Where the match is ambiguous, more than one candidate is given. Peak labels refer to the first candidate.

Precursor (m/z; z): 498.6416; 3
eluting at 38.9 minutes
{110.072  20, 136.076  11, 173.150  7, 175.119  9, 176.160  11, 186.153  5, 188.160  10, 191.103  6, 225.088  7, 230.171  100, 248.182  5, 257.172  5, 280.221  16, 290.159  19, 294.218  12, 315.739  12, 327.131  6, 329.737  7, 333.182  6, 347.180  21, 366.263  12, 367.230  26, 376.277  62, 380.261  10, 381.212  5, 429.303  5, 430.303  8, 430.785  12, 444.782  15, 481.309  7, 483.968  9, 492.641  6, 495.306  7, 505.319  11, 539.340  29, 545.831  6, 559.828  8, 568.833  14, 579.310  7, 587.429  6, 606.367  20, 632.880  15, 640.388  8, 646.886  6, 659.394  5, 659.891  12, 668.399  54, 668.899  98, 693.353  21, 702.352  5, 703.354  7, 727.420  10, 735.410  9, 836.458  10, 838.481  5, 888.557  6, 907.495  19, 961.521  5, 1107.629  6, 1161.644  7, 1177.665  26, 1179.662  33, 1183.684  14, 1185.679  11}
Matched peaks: 376.277 y1 +K[TMT6plex] | 505.319 y2 +E | 606.367 y3 +T | 735.410 y4 +E | 836.458 y5 +T | 907.495 y6 +A | 587.429 b1 +[TMT6plex]-K[TMT6plex] | 294.218 b1(2+) | 329.737 b2(2+) +A | 380.261 b3(2+) +T | 888.557 b4 +E | 444.782 b4(2+) | 495.306 b5(2+) +T | 559.828 b6(2+) +E | 492.641 p-18(3+) | 230.171 cleaved tag
Rank 1: [TMT6plex]-K[TMT6plex]ATETEK[TMT6plex]
Posterior probability: 99%
Modifications: a TMT 6/10/11-plex tag on the N-terminus, a TMT 6/10/11-plex tag on K1 and a TMT 6/10/11-plex tag on K7
Elemental formula: C57[13C]12H119N12[15N]3O20
Precursor mass error: -2.7 ppm
Explained intensity: 32%
Backbone bonds with an ion: 6 of 6
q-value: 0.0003
Order not fixed by the main ion series: none

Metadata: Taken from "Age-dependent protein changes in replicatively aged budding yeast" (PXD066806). Origin (species): Saccharomyces cerevisiae. Conditions of this sample: strain: BY4743 (diploid); material: isolated nuclei. The protease used was trypsin. Data were collected on Q Exactive.